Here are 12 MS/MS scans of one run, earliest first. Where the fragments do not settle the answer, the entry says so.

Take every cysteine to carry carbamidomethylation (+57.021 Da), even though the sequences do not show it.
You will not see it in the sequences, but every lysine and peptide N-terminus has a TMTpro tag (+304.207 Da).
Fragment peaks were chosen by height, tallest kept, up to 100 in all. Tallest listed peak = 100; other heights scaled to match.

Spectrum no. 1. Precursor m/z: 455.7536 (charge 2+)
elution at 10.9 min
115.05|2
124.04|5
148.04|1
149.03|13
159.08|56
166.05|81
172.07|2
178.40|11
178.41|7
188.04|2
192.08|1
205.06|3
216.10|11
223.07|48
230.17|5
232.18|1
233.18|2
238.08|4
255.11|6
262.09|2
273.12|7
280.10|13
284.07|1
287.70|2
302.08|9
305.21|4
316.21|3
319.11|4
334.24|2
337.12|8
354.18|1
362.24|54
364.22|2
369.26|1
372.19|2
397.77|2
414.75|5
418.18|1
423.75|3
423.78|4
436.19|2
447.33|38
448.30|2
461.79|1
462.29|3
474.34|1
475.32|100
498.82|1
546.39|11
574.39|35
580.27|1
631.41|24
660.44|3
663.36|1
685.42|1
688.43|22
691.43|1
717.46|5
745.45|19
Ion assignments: y1+ = 166.05, y2+ = 223.07, y3+ = 280.10, y4+ = 337.12, y5+ = 436.19, b1+ = 362.24, b2+ = 475.32, b3+ = 574.39, b4+ = 631.41, b5+ = 688.43, b6+ = 745.45, y1-H2O+ = 148.04, y2-CH4SO+ = 159.08, y2-H2O+ = 205.06, y3-CH4SO+ = 216.10, y3-H2O+ = 262.09, y4-CH4SO+ = 273.12, y4-H2O+ = 319.11, y5-CH4SO+ = 372.19, a1+ = 334.24, a2+ = 447.33, a3+ = 546.39, a5+ = 660.44, a6+ = 717.46, prec-CH4SO++ = 423.75, internal GG = 115.05, internal GGG = 172.07, intact tag = 305.21
Assignment: GIVGGGM[Oxidation] - 99%
Chemical formula: C32[13C]7H68N8[15N]2O12S
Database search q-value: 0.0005
Protein: Ras GTPase-activating protein-binding protein 2 (G3BP2, Q9UN86)
Protein positions: 439-445
Precursor neutral mass: 909.493 Da

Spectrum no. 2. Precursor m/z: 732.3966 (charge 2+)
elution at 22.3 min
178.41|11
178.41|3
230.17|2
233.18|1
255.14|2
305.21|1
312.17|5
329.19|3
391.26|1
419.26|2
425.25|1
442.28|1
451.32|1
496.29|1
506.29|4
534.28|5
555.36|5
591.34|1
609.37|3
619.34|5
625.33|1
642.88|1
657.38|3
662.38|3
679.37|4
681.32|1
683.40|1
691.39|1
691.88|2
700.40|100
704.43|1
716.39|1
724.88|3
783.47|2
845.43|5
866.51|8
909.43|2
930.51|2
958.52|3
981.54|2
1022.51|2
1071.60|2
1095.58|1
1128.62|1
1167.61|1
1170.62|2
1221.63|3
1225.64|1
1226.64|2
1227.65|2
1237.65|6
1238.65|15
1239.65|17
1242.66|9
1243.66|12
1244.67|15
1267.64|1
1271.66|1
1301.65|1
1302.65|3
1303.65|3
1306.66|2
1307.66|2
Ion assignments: y3+ = 329.19, y4+ = 442.28, y5+ = 555.36, y7+ = 783.47, y8+ = 930.51, b1+ = 419.26, b2+ = 534.28, b3+ = 681.32, b5+ = 909.43, b6+ = 1022.51, y2-NH3+ = 255.14, y3-NH3+ = 312.17, y4-NH3+ = 425.25, y8-CH4SO+ = 866.51, y9-CH4SO+ = 981.54, b4-CH4SO+ = 716.39, b5-CH4SO+ = 845.43, b6-CH4SO+ = 958.52, b7-CH4SO+ = 1071.60, b8-CH4SO+ = 1128.62, b9-H2O+ = 1271.66, a1+ = 391.26, a2+ = 506.29, prec-CH4SO++ = 700.40, intact tag = 305.21
Assignment: NDM[Oxidation]VELLGPR - 90%
Chemical formula: C56[13C]7H107N15[15N]2O20S
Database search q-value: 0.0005
Protein: Mitochondrial inner membrane m-AAA protease component AFG3L2 (AFG3L2, Q9Y4W6)
Protein positions: 739-748
Precursor neutral mass: 1462.779 Da

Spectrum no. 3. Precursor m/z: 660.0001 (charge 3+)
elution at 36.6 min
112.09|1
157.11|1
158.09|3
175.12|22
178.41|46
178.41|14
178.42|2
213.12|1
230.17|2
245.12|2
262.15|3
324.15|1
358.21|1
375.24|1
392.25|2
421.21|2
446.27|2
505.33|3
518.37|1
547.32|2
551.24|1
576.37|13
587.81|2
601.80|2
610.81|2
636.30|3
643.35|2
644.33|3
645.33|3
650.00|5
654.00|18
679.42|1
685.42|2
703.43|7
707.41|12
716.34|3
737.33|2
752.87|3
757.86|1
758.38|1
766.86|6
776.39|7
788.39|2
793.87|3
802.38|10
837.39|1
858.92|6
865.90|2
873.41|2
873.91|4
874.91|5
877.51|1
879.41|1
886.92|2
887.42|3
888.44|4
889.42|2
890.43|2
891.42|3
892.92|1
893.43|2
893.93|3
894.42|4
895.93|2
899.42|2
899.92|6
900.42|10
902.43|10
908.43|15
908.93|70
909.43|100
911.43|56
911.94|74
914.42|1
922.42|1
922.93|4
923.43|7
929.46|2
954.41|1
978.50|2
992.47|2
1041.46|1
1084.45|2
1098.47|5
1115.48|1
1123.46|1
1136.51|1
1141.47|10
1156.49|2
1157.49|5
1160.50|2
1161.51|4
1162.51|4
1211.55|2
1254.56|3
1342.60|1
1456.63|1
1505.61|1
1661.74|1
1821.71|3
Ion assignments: y1+ = 175.12, y2+ = 262.15, y3+ = 375.24, y4+ = 446.27, y5+ = 547.32, y7+ = 776.39, y10++ = 551.24, y12++ = 636.30, y14++ = 737.33, y15++ = 793.87, b1+ = 392.25, b2+ = 505.33, b3+ = 576.37, b4+ = 707.41, b6+ = 877.51, y1-H2O+ = 157.11, y1-NH3+ = 158.09, y2-NH3+ = 245.12, y3-NH3+ = 358.21, y6-H2O+ = 643.35, y6-NH3+ = 644.33, y7-H2O+ = 758.38, y10-NH3+ = 1084.45, y11-NH3+ = 1141.47, y12-NH3+ = 1254.56, y14-NH3+ = 1456.63, a4+ = 679.42, prec-H2O+++ = 654.00, imm(R-NH3) = 112.09
Assignment: SLAMLGSSEDNTALSR plus a sodium ion in place of a proton (+21.982 Da), site not determined - 90%
Protein: Sorting nexin-1 (SNX1, Q13596)
Protein positions: 350-365
Precursor neutral mass: 1976.978 Da

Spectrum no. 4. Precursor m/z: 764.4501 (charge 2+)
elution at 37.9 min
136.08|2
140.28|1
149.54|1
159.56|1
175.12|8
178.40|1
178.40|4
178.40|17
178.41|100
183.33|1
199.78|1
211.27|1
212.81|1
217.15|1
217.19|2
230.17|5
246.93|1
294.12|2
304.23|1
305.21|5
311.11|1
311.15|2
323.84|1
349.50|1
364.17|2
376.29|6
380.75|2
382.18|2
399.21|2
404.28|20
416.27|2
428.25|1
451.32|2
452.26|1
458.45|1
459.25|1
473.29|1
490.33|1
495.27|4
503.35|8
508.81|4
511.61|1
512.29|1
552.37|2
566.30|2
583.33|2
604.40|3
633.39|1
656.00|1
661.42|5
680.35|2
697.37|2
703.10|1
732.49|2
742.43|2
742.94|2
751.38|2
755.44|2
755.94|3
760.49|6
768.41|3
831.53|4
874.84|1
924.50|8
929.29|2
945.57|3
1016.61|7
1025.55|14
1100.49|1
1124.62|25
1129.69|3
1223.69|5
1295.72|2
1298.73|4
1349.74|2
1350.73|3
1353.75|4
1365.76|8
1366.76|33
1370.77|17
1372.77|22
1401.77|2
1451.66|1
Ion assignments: y1+ = 175.12, y3+ = 399.21, y4+ = 512.29, y5+ = 583.33, y6+ = 697.37, y7+ = 768.41, y9+ = 924.50, y10+ = 1025.55, y11+ = 1124.62, b1+ = 404.28, b2+ = 503.35, b3+ = 604.40, b4+ = 661.42, b5+ = 760.49, b6+ = 831.53, b7+ = 945.57, b8+ = 1016.61, b9+ = 1129.69, y2-NH3+ = 311.15, y3-NH3+ = 382.18, y4-NH3+ = 495.27, y5-NH3+ = 566.30, y6-NH3+ = 680.35, y7-NH3+ = 751.38, a1+ = 376.29, a5+ = 732.49, prec-H2O++ = 755.44, prec-NH3++ = 755.94, intact tag = 305.21
Assignment: VVTGVANALAH[Oxidation]R - 75%; another sequence or form - 25%
Precursor neutral mass: 1526.886 Da

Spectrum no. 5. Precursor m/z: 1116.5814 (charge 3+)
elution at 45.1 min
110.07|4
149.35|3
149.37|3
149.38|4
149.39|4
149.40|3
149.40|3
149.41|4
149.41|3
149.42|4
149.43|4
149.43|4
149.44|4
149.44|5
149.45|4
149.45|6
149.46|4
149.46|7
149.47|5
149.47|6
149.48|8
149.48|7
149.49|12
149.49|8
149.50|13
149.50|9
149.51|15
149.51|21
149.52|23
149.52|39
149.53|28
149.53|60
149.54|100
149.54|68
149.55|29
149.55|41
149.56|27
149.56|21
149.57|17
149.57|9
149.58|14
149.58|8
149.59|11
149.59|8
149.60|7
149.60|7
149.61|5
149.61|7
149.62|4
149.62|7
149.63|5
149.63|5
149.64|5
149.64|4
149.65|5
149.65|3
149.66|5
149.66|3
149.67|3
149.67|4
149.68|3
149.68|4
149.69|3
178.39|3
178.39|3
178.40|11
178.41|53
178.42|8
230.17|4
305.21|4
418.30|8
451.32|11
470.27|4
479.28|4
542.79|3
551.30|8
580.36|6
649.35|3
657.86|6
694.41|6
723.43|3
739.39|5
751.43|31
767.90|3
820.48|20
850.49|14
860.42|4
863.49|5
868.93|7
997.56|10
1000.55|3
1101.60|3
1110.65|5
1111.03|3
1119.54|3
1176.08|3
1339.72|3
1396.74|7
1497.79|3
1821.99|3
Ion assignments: y1+ = 451.32, y2+ = 580.36, y3+ = 694.41, y4+ = 751.43, y5+ = 850.49, y6+ = 997.56, y7+ = 1110.65, y10+ = 1339.72, y11+ = 1396.74, y12+ = 1497.79, b1+ = 418.30, b5+ = 863.49, b6+ = 1000.55, b7+ = 1101.60, b7++ = 551.30, b9++ = 657.86, b10++ = 739.39, b11++ = 767.90, b13++ = 868.93, b7-NH3++ = 542.79, b9-NH3++ = 649.35, b13-NH3++ = 860.42, imm(H) = 110.07, intact tag = 305.21
Assignment: ISN[Deamidated]SRHTVNYGSDLTGGGDLFVGNEK as its M+1 isotope - 90%
Chemical formula: C132[13C]14H230N36[15N]4O49
Protein: Keratin, type I cytoskeletal 20 (KRT20, P35900)
Protein positions: 46-71
Precursor neutral mass: 3346.722 Da (M+1 peak)

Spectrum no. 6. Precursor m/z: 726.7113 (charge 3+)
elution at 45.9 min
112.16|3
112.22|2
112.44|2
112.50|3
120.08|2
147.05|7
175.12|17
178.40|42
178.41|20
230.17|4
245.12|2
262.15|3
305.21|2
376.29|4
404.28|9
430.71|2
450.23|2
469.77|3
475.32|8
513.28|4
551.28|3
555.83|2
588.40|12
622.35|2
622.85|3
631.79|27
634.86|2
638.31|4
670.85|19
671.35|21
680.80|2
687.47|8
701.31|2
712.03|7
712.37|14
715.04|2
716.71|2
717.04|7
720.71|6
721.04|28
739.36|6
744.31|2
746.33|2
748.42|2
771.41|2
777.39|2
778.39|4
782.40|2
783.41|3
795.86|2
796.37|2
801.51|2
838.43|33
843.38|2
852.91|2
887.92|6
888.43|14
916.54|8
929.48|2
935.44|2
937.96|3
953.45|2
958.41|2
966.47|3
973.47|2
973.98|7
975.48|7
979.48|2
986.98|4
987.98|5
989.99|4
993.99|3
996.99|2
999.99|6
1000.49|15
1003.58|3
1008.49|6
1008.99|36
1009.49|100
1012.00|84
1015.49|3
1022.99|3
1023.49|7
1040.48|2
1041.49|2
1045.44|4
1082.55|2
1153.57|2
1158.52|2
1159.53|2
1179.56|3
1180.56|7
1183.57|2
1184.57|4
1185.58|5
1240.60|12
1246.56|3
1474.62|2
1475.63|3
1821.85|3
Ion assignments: y1+ = 175.12, y2+ = 262.15, y4+ = 450.23, y5+ = 551.28, y6+ = 638.31, y7+ = 739.36, y8+ = 838.43, y9+ = 953.45, y10+ = 1040.48, y11+ = 1153.57, y12+ = 1240.60, y14++ = 746.33, y15++ = 795.86, y17++ = 887.92, b1+ = 404.28, b2+ = 475.32, b3+ = 588.40, b4+ = 687.47, b5+ = 801.51, y2-NH3+ = 245.12, y9-H2O+ = 935.44, y13-NH3++ = 680.80, y14-NH3+ = 1474.62, a1+ = 376.29, prec-H2O+++ = 720.71, prec-NH3+++ = 721.04, intact tag = 305.21, y15++ M+1 = 796.37, y10+ M+1 = 1041.49, y14-NH3+ M+1 = 1475.63
Assignment: VALVNDSLSDVTSTTSSR plus a sodium ion in place of a proton (+21.982 Da), site not determined - 90%
Protein: Zinc finger CCCH-type antiviral protein 1 (ZC3HAV1, Q7Z2W4)
Protein positions: 486-503
Precursor neutral mass: 2177.112 Da

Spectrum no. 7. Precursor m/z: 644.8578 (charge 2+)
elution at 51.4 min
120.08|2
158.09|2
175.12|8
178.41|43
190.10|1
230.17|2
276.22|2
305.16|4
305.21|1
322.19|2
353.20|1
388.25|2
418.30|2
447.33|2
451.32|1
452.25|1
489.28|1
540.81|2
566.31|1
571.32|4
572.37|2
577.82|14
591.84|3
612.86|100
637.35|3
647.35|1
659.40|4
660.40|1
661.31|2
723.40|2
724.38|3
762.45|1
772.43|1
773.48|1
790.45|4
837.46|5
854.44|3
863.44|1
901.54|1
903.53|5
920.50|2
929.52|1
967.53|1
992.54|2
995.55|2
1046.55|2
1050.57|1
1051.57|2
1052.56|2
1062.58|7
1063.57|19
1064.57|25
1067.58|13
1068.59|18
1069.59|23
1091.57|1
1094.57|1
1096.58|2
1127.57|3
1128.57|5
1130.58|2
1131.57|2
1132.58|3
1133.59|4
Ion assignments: y1+ = 175.12, y2+ = 322.19, y4+ = 566.31, y6+ = 724.38, y7+ = 837.46, b1+ = 452.25, b4+ = 723.40, b5+ = 854.44, b6+ = 967.53, y1-NH3+ = 158.09, y2-NH3+ = 305.16, b3-CH4SO+ = 572.37, b4-CH4SO+ = 659.40, b5-CH4SO+ = 790.45, b6-CH4SO+ = 903.53, b7-H2O+ = 1096.58, prec-CH4SO++ = 612.86, imm(F) = 120.08, intact tag = 305.21
Assignment: M[Oxidation]LASMIFR - 85%; another sequence or form - 15%
Chemical formula: C51[13C]7H98N12[15N]2O14S2
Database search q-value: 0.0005
Precursor neutral mass: 1287.701 Da

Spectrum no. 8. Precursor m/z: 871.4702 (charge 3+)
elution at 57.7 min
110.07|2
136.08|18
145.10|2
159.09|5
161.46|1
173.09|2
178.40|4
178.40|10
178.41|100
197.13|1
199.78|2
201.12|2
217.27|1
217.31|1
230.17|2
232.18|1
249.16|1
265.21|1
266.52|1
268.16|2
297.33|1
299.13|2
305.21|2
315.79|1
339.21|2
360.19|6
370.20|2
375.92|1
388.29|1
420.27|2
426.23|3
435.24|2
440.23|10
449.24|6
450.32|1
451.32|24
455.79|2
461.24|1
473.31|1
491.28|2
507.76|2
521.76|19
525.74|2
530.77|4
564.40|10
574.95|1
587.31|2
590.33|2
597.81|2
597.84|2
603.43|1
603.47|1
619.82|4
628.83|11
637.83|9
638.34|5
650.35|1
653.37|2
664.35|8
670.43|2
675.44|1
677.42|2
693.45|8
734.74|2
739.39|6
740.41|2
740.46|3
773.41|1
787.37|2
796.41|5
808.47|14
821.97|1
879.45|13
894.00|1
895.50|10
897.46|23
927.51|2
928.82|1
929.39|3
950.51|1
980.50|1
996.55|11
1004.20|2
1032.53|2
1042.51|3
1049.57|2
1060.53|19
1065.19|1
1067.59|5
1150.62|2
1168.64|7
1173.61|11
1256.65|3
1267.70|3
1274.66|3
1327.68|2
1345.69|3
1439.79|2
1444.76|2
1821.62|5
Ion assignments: y1+ = 451.32, y2+ = 564.40, y3+ = 693.45, y4+ = 808.47, y5+ = 895.50, y6+ = 996.55, y7+ = 1067.59, y8+ = 1168.64, y9+ = 1267.70, y11+ = 1439.79, b2+ = 491.28, b3+ = 638.34, b4+ = 739.39, b5+ = 796.41, b6+ = 897.46, b7+ = 1060.53, b8+ = 1173.61, b9+ = 1274.66, b10+ = 1345.69, b11+ = 1444.76, y3-H2O+ = 675.44, y7-H2O+ = 1049.57, y8-H2O+ = 1150.62, b6-H2O+ = 879.45, b7-H2O+ = 1042.51, b9-H2O+ = 1256.65, b10-H2O+ = 1327.68, a7+ = 1032.53, internal TA-CO = 145.10, internal TA = 173.09, internal VT = 201.12, internal YITA = 449.24, imm(Y) = 136.08, intact tag = 305.21
Assignment: GEFTGTYITAVTATSN[Deamidated]EIK - 99%
Chemical formula: C104[13C]14H188N22[15N]4O39
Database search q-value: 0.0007
Protein: Avidin (AVD, P02701)
Protein positions: 51-69
Precursor neutral mass: 2611.389 Da

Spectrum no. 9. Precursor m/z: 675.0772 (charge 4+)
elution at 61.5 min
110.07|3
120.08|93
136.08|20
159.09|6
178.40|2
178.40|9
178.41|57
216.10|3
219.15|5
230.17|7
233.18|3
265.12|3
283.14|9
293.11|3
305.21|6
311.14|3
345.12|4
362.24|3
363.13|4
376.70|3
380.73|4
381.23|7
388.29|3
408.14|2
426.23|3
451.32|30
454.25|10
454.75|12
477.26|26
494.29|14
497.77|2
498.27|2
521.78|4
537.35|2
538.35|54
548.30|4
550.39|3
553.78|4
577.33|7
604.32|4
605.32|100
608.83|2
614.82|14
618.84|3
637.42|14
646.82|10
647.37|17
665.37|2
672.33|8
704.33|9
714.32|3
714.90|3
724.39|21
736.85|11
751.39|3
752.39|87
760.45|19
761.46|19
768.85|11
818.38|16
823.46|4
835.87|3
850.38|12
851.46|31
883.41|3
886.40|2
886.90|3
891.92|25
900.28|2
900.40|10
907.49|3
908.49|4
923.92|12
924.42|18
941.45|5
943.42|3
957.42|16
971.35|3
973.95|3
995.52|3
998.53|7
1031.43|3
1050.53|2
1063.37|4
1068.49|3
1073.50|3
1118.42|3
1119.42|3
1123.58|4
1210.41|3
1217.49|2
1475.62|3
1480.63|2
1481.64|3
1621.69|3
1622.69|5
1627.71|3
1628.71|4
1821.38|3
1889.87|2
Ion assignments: none made
Assignment: no reliable match
Precursor neutral mass: 2696.280 Da

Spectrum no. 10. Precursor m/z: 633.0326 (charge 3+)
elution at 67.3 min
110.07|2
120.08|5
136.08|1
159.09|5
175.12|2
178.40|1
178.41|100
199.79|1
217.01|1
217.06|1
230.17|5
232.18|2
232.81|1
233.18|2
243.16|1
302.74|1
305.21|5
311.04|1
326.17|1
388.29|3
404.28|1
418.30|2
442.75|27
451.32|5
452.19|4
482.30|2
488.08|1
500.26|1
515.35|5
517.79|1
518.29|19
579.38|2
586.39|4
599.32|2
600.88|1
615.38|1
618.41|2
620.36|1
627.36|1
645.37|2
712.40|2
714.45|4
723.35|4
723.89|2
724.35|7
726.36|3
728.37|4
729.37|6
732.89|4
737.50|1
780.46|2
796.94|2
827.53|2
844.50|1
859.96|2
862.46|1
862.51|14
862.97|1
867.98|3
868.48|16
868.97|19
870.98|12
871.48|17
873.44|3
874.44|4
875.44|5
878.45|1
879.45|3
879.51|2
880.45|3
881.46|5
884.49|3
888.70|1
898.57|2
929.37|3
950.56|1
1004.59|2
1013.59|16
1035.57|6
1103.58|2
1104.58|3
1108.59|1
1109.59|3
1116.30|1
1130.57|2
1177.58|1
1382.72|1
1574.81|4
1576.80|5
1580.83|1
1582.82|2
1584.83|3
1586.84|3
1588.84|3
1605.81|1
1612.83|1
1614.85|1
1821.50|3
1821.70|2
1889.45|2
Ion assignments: y1+ = 451.32, y2+ = 579.38, y4+ = 862.51, y5++ = 500.26, y9+ = 1382.72, b2+ = 515.35, b3+ = 586.39, b4+ = 714.45, b5+ = 827.53, b6+ = 898.57, b7+ = 1035.57, y4-H2O+ = 844.50, prec-NH3+++ = 627.36, imm(W) = 159.09, intact tag = 305.21
Assignment: PLAQLADPWQK and a sodium ion in place of a proton (+21.982 Da), position not fixed by the fragments - 40%; another sequence or form - 60%
Precursor neutral mass: 1896.076 Da

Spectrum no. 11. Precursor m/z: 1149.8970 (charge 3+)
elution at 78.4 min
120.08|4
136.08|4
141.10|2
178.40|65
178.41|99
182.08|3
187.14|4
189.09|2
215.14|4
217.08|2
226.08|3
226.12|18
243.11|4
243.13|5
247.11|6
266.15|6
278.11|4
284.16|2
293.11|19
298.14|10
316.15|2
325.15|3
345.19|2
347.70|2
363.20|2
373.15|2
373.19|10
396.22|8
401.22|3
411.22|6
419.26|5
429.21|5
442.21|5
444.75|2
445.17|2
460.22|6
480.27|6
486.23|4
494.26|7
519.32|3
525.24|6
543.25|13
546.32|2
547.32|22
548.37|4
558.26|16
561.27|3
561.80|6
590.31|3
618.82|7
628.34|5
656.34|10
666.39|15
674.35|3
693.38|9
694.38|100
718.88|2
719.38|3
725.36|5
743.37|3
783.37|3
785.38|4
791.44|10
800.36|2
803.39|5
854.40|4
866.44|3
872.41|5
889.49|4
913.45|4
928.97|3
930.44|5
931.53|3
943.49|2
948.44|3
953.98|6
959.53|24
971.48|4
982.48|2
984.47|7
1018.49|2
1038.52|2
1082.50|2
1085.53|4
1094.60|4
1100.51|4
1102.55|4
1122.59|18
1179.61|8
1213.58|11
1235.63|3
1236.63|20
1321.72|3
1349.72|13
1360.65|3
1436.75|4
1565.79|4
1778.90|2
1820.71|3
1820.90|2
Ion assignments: y1+ = 182.08, y8+ = 984.47, b1+ = 419.26, b2+ = 547.32, b3+ = 694.38, b4+ = 791.44, b6+ = 959.53, b7+ = 1122.59, b8+ = 1179.61, b9+ = 1236.63, b10+ = 1349.72, b11+ = 1436.75, b12+ = 1565.79, b14+ = 1778.90, y2-H2O+ = 293.11, a2+ = 519.32, a3+ = 666.39, a6+ = 931.53, a7+ = 1094.60, a10+ = 1321.72, internal PPA = 266.15, internal YGG = 278.11, internal PAE = 298.14, internal SEV = 316.15, internal M[Oxidation]PQ = 373.15, internal QFP = 373.19, internal PAEL = 411.22, internal PPAY = 429.21, internal PQFS = 460.22, internal LM[Oxidation]PQ = 486.23, internal PPAYGG = 543.25, internal PAELM[Oxidation] = 558.26, internal PQFST = 561.27, internal PQFSTI = 674.35, imm(F) = 120.08, imm(Y) = 136.08
Assignment: NQFPPAYGGISEVNQPAELM[Oxidation]PQFSTIEY - 98%
Chemical formula: C150[13C]7H232N34[15N]2O49S
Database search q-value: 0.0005
Protein: Protein transport protein Sec23B (SEC23B, Q15437)
Protein positions: 92-119
Precursor neutral mass: 3446.669 Da

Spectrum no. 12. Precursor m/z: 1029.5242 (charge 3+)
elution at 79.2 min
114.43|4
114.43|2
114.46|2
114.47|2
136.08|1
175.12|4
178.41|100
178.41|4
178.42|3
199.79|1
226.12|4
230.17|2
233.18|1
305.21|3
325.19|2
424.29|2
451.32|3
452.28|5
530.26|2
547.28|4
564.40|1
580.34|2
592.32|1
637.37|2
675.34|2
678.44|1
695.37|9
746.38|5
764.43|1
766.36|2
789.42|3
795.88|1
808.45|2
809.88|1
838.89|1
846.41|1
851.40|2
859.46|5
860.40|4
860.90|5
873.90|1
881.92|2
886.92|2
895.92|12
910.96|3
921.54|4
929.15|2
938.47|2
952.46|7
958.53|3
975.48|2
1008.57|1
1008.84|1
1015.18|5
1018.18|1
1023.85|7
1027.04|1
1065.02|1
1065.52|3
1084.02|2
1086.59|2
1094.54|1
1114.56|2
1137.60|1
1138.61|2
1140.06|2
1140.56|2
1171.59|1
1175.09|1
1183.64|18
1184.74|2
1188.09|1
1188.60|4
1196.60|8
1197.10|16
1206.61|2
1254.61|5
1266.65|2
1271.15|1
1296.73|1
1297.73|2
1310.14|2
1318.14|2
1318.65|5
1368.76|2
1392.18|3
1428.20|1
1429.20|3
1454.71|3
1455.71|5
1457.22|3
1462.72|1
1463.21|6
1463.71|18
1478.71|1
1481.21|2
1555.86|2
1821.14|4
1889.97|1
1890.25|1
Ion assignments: y1+ = 175.12, y5+ = 547.28, y6+ = 675.34, y7+ = 746.38, y8+ = 859.46, y9+ = 958.53, y10+ = 1086.59, y11+ = 1183.64, y11++ = 592.32, y12+ = 1296.73, y17++ = 910.96, y18++ = 975.48, y21++ = 1140.06, y22++ = 1196.60, y24++ = 1318.14, b1+ = 452.28, b2+ = 580.34, b3+ = 695.37, b4+ = 808.45, b5+ = 921.54, b6+ = 1008.57, b7+ = 1137.60, b8+ = 1266.65, y5-NH3+ = 530.26, y22-NH3++ = 1188.09, a1+ = 424.29, prec-NH3+++ = 1023.85, internal PQV = 325.19, internal PQVLAQ = 637.37, intact tag = 305.21, b7+ M+1 = 1138.61, y21++ M+1 = 1140.56, y22++ M+1 = 1197.10, y24++ M+1 = 1318.65
Assignment: FQDLLSEENESTALPQVLAQPSTSR plus a sodium ion in place of a proton (+21.982 Da), site not determined - 90%
Protein: Serine/threonine-protein kinase Chk2 (CHEK2, O96017)
Protein positions: 495-519
Precursor neutral mass: 3085.551 Da

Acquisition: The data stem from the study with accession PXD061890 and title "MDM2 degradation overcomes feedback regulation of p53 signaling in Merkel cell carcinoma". Taxonomy: Homo sapiens. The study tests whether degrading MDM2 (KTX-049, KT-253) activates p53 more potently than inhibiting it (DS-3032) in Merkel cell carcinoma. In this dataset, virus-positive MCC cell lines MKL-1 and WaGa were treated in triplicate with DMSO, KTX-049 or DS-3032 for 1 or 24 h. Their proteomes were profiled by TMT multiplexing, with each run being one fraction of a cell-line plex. Proteins were subjected to digestion with trypsin. Acquisition details: instrument Orbitrap Fusion Lumos, fragmentation HCD.